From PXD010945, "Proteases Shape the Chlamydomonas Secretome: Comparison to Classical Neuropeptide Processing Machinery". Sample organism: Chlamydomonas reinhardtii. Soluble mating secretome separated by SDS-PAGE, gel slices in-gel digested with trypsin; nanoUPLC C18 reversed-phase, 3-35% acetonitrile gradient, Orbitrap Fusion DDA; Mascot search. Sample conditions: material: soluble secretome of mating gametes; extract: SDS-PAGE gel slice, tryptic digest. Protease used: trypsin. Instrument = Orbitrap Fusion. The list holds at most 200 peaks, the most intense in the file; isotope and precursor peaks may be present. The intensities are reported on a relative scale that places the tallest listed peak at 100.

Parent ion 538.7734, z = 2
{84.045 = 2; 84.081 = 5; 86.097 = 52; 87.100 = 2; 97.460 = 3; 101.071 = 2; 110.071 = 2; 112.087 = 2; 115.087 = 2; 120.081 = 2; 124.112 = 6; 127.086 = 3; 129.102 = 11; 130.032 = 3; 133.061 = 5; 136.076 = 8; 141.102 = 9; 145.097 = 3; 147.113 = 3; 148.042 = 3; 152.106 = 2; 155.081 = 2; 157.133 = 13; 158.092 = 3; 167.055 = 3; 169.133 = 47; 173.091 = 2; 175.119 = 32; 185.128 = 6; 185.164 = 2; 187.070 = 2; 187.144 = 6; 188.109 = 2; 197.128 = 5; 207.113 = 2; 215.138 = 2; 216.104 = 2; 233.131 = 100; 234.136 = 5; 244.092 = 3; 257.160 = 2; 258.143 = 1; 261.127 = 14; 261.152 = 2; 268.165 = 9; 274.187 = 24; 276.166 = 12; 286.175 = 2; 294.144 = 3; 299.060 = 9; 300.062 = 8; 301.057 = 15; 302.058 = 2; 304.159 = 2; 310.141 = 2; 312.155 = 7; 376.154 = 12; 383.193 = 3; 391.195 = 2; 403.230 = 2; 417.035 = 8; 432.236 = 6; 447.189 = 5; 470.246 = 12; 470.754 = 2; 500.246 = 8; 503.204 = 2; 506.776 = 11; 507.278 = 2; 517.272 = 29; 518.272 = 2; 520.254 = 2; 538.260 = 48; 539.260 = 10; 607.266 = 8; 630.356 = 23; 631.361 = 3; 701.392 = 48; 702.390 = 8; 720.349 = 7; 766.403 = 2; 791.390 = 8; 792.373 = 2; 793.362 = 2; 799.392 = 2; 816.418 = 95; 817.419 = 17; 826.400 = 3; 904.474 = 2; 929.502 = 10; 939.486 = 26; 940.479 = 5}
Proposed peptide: M[+15.9949]IDAINEVR, probability 99%
PTMs: oxidation on M1; Formula: C44H77N13O16S; Mass error: -0.9 ppm; Share of listed intensity explained: 60%; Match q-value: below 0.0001; Species: Chlamydomonas reinhardtii
Marked peaks:
y1+ +R 175.119
y2+ +V 274.187
y3+ +E 403.230
y4+ +N 517.272
y5+ +I 630.356
y6+ +A 701.392
y7+ +D 816.418
y8+ +I 929.502
b2+ +M[+15.9949]I 261.127
b3+ +D 376.154
b4+ +A 447.189
y1-NH3+ 158.092
y2-NH3+ 257.160
y4-NH3+ 500.246
y7-NH3+ 799.392
b2-CH4SO+ 197.128
b3-CH4SO+ 312.155
b4-CH4SO+ 383.193
a2+ 233.131
precursor-CH4SO++ 506.776
internal-AI-CO 157.133
internal-AI 185.128
internal-DA 187.070
internal-NE 244.092
imm(E-H2O) 84.045
imm(L/I) 86.097
imm(R-NH3) 112.087
imm(L/I) M+1 87.100
a2+ M+1 234.136
precursor-CH4SO++ M+1 507.278
y4+ M+1 518.272
y5+ M+1 631.361
y6+ M+1 702.390
y7+ M+1 817.419